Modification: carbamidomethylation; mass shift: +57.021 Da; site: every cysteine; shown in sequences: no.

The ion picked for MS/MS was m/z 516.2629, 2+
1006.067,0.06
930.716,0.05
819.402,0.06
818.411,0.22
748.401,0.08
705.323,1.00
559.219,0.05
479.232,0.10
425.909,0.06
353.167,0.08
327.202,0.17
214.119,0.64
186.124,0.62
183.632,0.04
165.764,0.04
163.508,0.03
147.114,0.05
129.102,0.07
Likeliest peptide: NVIPETCAK (0.99)
Mods: only the fixed ones | Formula: C43H74N12O15S | Error: -0.5 ppm | Matched intensity: 88% | Bond coverage: 4 of 8 | Protein match: Protein DIS3 homolog (LOC113500872, A0A7E5WAB7) | Taxon: Trichoplusia ni | Measured neutral mass: 1030.511 Da | Order taken from the database: N1-V2, P4-E5, T6-A8
Peaks accounted for: {"129.10": "y1-H2O", "147.11": "y1", "186.12": "a2", "214.12": "b2", "327.20": "b3", "353.17": "y6 2+", "479.23": "y4", "559.22": "PETCA internal", "705.32": "y6", "818.41": "y7"}

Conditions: Species listed for the study: Spodoptera frugiperda and Trichoplusia ni. Sample conditions: strain: High Five; material: cells; extract: tryptic peptides, high pH reversed-phase prefractionated; method: MaxQuant Andromeda peak list, HCD FTMS. The proteins had been digested by trypsin. These are deconvoluted peaks, so an ion of higher charge, the precursor included, can appear at its 1+ m/z.